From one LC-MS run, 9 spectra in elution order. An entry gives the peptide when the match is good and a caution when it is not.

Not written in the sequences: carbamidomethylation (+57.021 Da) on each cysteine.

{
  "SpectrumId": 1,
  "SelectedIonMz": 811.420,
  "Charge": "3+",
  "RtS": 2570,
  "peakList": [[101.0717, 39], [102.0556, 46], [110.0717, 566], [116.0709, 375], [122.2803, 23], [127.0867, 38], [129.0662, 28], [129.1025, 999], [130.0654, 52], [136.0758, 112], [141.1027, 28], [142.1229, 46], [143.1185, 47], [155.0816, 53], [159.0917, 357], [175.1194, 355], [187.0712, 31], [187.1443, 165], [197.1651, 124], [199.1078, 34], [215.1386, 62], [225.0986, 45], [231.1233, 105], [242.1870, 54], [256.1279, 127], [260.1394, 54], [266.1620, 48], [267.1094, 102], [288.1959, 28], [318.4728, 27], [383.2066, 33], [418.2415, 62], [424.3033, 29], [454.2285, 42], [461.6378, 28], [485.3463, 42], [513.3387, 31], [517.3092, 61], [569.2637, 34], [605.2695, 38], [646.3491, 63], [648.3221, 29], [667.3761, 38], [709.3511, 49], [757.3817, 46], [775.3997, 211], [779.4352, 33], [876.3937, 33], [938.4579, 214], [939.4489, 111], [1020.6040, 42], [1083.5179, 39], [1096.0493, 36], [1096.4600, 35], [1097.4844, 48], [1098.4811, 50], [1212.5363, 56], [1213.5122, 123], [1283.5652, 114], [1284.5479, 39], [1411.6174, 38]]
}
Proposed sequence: KLTGIKHELQANCYEEVKDR via the M+1 peak
Certainty: high
Backbone bonds with an ion: 12 of 19
Fragment matches: Q immonium (101.0717), E immonium (102.0556), H immonium (110.0717), Y immonium (136.0758), y1 (175.1194), b2 (242.1870), y3 (418.2415), a5 (485.3463), b5 (513.3387), y4 (517.3092), y5 (646.3491), b12 2+ (667.3761), y6-H2O (757.3817), y6 (775.3997), y7 (938.4579), b9 (1020.6040), y8 (1098.4811), y9 (1212.5363), y10 (1283.5652), y11 (1411.6174)

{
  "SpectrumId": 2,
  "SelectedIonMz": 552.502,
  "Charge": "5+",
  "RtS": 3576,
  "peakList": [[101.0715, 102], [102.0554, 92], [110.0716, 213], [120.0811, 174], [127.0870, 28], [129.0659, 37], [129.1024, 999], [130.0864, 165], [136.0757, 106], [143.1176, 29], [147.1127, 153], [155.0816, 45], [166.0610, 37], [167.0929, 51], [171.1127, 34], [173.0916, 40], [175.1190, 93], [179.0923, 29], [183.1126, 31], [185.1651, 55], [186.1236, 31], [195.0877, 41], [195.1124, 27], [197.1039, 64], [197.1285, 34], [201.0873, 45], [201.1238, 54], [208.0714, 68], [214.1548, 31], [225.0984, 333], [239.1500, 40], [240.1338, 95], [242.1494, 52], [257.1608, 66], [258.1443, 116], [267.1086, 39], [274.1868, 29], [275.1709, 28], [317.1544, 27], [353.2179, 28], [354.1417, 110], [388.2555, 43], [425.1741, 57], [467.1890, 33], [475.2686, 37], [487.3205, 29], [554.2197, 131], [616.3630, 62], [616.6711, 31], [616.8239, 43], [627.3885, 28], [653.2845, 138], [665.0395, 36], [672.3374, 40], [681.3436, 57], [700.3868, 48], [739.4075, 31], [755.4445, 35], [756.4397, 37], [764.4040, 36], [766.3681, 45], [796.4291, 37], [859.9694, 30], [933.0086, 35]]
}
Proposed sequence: SHEAEVLKQLAEKREHEKEVLQK
Certainty: very high
Backbone bonds with an ion: 14 of 22
Fragment matches: Q immonium (101.0715), E immonium (102.0554), H immonium (110.0716), y1-H2O (129.1024), y1-NH3 (130.0864), y1 (147.1127), a2 (197.1039), b2 (225.0984), y2-H2O (257.1608), y2-NH3 (258.1443), y2 (275.1709), b3 (354.1417), y3 (388.2555), b4 (425.1741), int(HEAE) (467.1890), y11 3+ (475.2686), y4 (487.3205), b5 (554.2197), y5 (616.3630), b6 (653.2845), y16 3+ (665.0395), b17 3+ (672.3374), b7 (766.3681), y14-H2O 2+ (859.9694), y15 2+ (933.0086)

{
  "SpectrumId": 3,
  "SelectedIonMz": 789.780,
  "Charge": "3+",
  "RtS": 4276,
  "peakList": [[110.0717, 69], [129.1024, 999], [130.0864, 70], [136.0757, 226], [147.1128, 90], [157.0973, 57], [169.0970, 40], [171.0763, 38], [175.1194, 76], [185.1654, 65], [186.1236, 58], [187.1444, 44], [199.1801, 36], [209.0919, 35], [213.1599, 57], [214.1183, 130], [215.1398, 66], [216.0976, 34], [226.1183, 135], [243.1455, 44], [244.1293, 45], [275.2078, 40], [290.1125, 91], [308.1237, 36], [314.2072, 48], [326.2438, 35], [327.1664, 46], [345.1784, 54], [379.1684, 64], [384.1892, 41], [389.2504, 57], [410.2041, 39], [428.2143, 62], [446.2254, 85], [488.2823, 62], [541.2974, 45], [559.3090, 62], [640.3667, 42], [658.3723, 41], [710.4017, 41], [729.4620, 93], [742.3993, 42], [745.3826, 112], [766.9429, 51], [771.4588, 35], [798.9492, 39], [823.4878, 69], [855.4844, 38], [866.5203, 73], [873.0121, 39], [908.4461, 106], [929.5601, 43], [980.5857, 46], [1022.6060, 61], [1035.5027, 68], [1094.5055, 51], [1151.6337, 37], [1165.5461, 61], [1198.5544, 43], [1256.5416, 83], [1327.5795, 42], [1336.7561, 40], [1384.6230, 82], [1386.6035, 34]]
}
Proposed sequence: TDKTLVLLM(+15.99)GKEGVHGGLINKK
Certainty: high
Backbone bonds with an ion: 15 of 21
Fragment matches: H immonium (110.0717), y1-H2O (129.1024), y1-NH3 (130.0864), y1 (147.1128), y2 (275.2078), int(TLV) (314.2072), int(LVL) (326.2438), b3-H2O (327.1664), b3 (345.1784), y3 (389.2504), b4-H2O (428.2143), b4 (446.2254), b5-H2O (541.2974), b5 (559.3090), y12 2+ (640.3667), b6 (658.3723), y14-CH4SO 2+ (710.4017), y7 (729.4620), y14 2+ (742.3993), y15-CH4SO 2+ (766.9429), b7 (771.4588), y15 2+ (798.9492), y16-CH4SO 2+ (823.4878), y16 2+ (855.4844), y8 (866.5203), y10 (1022.6060), y11 (1151.6337), y13 (1336.7561)

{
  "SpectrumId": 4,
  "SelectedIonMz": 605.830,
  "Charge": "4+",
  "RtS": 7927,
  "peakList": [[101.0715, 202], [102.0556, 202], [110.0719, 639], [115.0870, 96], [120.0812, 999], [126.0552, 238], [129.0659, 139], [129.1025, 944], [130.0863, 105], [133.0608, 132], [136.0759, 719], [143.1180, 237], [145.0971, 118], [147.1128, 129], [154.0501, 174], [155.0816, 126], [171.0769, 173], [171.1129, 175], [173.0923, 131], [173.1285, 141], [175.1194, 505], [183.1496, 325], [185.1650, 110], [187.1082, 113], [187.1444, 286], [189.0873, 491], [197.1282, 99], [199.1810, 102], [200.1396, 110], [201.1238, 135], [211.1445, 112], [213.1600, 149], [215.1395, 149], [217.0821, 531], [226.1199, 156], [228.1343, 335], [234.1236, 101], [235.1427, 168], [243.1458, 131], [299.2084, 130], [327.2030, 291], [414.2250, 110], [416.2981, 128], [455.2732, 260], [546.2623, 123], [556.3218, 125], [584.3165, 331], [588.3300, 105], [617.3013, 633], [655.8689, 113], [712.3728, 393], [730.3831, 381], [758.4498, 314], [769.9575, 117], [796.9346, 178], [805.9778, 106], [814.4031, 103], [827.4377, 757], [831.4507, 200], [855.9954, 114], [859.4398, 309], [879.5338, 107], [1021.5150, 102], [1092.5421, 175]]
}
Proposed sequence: RQGLEQFINKIAGHPLAQNER via the M+1 peak
Certainty: high
Backbone bonds with an ion: 11 of 20
Fragment matches: Q immonium (101.0715), E immonium (102.0556), H immonium (110.0719), F immonium (120.0812), y1 (175.1194), y7 2+ (414.2250), b4 (455.2732), y4 (546.2623), a5 (556.3218), b5 (584.3165), y5 (617.3013), b11-NH3 2+ (655.8689), b6 (712.3728), y6 (730.3831), b14 2+ (796.9346), y7 (827.4377), a7 (831.4507), b7 (859.4398), y9 (1021.5150), y10 (1092.5421)

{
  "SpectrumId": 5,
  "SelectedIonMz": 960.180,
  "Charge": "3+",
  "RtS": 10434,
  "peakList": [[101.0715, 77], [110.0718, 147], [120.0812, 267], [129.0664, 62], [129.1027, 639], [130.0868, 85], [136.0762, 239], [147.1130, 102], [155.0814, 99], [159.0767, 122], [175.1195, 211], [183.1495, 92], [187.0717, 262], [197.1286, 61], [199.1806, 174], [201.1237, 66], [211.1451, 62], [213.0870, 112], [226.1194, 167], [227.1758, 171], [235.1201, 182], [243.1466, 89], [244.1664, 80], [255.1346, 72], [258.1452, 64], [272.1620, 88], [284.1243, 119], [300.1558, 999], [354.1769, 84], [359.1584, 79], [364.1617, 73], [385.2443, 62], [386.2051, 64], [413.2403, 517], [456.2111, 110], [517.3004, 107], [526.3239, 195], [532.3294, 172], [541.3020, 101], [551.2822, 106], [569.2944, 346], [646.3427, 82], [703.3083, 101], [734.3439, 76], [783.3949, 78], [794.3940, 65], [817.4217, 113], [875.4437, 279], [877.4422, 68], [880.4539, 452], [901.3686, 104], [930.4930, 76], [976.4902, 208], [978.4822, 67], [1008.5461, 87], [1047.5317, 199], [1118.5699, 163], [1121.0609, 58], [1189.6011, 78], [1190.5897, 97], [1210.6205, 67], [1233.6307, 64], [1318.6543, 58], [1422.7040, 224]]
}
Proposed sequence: DAIILIFANKQDLPDAMKPHEIQEK via the M+1 peak
Certainty: high
Backbone bonds with an ion: 12 of 24
Fragment matches: Q immonium (101.0715), H immonium (110.0718), F immonium (120.0812), y1-H2O (129.1027), y1-NH3 (130.0868), y1 (147.1130), a2 (159.0767), int(LP-CO) (183.1495), b2 (187.0717), int(II-CO) (199.1806), int(LP) (211.1451), int(PD) (213.0870), int(II) (227.1758), int(PH) (235.1201), int(NK) (243.1466), y2-H2O (258.1452), a3 (272.1620), int(PDA) (284.1243), b3 (300.1558), int(PHE) (364.1617), a4 (385.2443), y3-H2O (386.2051), b4 (413.2403), y4 (517.3004), b5 (526.3239), y5 (646.3427), int(PHEIQE) (734.3439), y6 (783.3949), y7 (880.4539), y8 (1008.5461), y10 (1210.6205), y12 (1422.7040)

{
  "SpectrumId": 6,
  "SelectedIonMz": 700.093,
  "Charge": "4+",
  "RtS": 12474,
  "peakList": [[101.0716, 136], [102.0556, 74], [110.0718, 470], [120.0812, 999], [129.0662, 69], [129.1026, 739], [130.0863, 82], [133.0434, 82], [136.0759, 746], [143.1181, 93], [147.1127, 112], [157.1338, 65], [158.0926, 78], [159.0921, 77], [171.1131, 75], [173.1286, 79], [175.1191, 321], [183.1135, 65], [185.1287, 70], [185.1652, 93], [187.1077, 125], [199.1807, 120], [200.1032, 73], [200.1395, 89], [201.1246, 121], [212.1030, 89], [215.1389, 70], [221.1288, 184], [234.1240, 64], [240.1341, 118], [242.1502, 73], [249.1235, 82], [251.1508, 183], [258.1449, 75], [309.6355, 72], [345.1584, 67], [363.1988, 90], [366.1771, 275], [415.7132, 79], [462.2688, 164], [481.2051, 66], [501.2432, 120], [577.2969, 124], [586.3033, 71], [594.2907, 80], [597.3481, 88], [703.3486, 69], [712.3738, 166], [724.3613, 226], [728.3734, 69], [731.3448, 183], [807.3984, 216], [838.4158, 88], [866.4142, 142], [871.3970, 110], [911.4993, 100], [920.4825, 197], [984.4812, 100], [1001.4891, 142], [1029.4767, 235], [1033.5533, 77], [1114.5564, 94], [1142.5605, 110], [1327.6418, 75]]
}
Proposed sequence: FGGLRDGYYIQAQCAIIM(+15.99)FDVTSR
Certainty: high
Backbone bonds with an ion: 11 of 23
Fragment matches: Q immonium (101.0716), F immonium (120.0812), C(cam) immonium (133.0434), Y immonium (136.0759), y1-NH3 (158.0926), y1 (175.1191), a3 (234.1240), int(CAI) (345.1584), y3 (363.1988), y4 (462.2688), y5 (577.2969), b7 (703.3486), y6 (724.3613), y7-CH4SO (807.3984), a8 (838.4158), b8 (866.4142), y7 (871.3970), y8-CH4SO (920.4825), y8 (984.4812), a9 (1001.4891), b9 (1029.4767), b10 (1142.5605)

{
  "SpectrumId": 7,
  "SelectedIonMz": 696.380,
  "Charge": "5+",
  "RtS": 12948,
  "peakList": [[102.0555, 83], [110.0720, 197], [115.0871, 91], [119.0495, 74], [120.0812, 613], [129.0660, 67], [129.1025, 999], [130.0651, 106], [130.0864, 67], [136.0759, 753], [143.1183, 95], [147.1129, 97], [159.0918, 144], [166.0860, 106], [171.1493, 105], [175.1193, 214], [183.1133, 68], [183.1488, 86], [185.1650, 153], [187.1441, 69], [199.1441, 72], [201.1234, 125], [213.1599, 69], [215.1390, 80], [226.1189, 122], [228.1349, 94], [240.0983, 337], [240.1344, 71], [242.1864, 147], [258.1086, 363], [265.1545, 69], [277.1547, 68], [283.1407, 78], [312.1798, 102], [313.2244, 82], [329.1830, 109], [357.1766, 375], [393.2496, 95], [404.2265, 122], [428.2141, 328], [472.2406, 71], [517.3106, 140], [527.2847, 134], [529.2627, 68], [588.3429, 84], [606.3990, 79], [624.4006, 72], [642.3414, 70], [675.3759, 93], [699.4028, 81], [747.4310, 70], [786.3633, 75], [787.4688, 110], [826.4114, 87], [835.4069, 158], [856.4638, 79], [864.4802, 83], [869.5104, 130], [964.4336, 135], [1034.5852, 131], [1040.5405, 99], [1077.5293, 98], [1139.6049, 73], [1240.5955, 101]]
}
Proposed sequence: KLAPITYPQGLALAKEIDSVKYLECSALTQR via the M+1 peak
Certainty: low
Lower-ranked matches: KLAPITYPQ(+0.98)GLALAKEIDSVKYLECSALTQR (low)
Fragment matches (first sequence): E immonium (102.0555), Y immonium (136.0759), y1 (175.1193), b2 (242.1864), int(PQG) (283.1407), b3 (313.2244), y6-H2O 2+ (329.1830), b4-NH3 (393.2496), y3 (404.2265), y4 (517.3106), y5 (588.3429), b6-H2O (606.3990), b6 (624.4006), y6 (675.3759), b7 (787.4688), y14-H2O 2+ (826.4114), y7 (835.4069), y8 (964.4336), y9 (1077.5293), y20-NH3 2+ (1139.6049), y10 (1240.5955)

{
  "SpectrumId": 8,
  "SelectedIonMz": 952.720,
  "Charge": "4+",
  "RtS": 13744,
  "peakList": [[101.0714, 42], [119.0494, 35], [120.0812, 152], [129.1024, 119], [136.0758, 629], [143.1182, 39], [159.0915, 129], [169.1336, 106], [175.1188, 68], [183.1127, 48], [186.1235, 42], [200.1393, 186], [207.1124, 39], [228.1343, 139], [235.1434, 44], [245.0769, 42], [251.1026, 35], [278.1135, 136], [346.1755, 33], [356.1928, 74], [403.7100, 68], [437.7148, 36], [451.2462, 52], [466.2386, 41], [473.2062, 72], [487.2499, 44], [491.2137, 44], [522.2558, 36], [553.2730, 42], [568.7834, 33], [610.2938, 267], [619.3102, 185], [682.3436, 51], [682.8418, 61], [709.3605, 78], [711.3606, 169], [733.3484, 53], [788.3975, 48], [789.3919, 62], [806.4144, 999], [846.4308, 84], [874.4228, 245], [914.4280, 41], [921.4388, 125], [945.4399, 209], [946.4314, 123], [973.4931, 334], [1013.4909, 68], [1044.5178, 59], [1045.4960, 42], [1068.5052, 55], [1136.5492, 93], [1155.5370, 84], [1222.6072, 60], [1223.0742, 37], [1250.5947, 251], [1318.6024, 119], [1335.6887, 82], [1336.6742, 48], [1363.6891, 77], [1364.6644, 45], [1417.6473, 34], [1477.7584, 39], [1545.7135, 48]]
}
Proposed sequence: RFFPYYVYNIIGGLDEEGKGAVYSFDPVGSYQR via the M+1 peak
Certainty: high
Backbone bonds with an ion: 18 of 32
Fragment matches: Q immonium (101.0714), F immonium (120.0812), Y immonium (136.0758), y1 (175.1188), int(GK) (186.1235), int(NI-CO) (200.1393), int(NI) (228.1343), int(DE) (245.0769), int(YS) (251.1026), int(YN) (278.1135), y6-H2O 2+ (346.1755), y7 2+ (403.7100), b6 2+ (437.7148), b3 (451.2462), y3 (466.2386), b7 2+ (487.2499), y4 (553.2730), b8 2+ (568.7834), y5 (610.2938), b10 2+ (682.3436), b10 2+ isotope (682.8418), y6 (709.3605), b5 (711.3606), y7-H2O (788.3975), y7-NH3 (789.3919), y7 (806.4144), a6 (846.4308), b6 (874.4228), y8 (921.4388), b7 (973.4931), y9 (1068.5052), b8 (1136.5492), y10 (1155.5370), a9 (1222.6072), b9 (1250.5947), y11 (1318.6024), a10 (1335.6887), b10 (1363.6891), y14 (1545.7135)

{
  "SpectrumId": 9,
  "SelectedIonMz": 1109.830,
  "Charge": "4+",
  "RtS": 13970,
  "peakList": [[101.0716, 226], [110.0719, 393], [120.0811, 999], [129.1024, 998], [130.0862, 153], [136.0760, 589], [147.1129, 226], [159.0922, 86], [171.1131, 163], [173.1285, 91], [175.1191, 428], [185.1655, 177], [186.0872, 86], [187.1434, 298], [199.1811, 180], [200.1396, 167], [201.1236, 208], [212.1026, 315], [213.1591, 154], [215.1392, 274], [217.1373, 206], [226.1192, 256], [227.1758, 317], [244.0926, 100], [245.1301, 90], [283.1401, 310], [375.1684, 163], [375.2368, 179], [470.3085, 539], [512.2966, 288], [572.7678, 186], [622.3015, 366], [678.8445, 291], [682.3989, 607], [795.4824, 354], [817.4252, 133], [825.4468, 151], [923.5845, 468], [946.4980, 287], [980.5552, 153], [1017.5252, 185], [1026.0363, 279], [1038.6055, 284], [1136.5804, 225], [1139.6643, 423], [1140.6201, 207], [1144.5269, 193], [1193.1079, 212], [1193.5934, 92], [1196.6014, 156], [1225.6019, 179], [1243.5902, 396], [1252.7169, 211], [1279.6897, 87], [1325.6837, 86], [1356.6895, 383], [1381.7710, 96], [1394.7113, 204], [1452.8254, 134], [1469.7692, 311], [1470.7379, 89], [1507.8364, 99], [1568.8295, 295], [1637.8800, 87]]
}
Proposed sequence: MLAEDELRDAVLLVFANKQDLPNAMNAAEITDKLGLHSLR via the M+1 peak
Certainty: very low
Lower-ranked matches: MLAEDELRDAVLLVFAN(+0.98)KQDLPNAMNAAEITDKLGLHSLR (very low); MLAEDELRDAVLLVFANKQDLPN(+0.98)AMNAAEITDKLGLHSLR (very low); MLAEDELRDAVLLVFANKQ(+0.98)DLPNAMNAAEITDKLGLHSLR (very low)
Fragment matches (first sequence): Q immonium (101.0716), H immonium (110.0719), F immonium (120.0811), int(AV) (171.1131), int(SL-CO) (173.1285), y1 (175.1191), int(VL-CO) (185.1655), int(AN) (186.0872), int(IT-CO) (187.1434), int(LL-CO) (199.1811), int(SL) (201.1236), int(PN) (212.1026), int(VL) (213.1591), int(IT) (215.1392), a2 (217.1373), int(LL) (227.1758), int(QD) (244.0926), b2 (245.1301), int(PNA) (283.1401), y3 (375.2368), y4 (512.2966), b10 2+ (572.7678), b11 2+ (622.3015), b12 2+ (678.8445), y6 (682.3989), y7 (795.4824), y8 (923.5845), y19-NH3 2+ (1017.5252), y19 2+ (1026.0363), y9 (1038.6055), b20 2+ (1136.5804), y10 (1139.6643), b10 (1144.5269), b21 2+ (1193.1079), b11-H2O (1225.6019), b11 (1243.5902), y11 (1252.7169), b24-NH3 2+ (1325.6837), b12 (1356.6895), y12 (1381.7710), y13 (1452.8254), b13 (1469.7692), b14 (1568.8295), y15 (1637.8800)

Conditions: The sample was sourced from Homo sapiens. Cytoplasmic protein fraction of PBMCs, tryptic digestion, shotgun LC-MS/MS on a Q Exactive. Sample conditions: material: peripheral blood mononuclear cells; treatment: inflammatory stimulation; extract: cytoplasmic protein fraction; method: Q Exactive, shotgun LC-MS/MS. Proteolytic enzyme: trypsin. Fragmentation: HCD.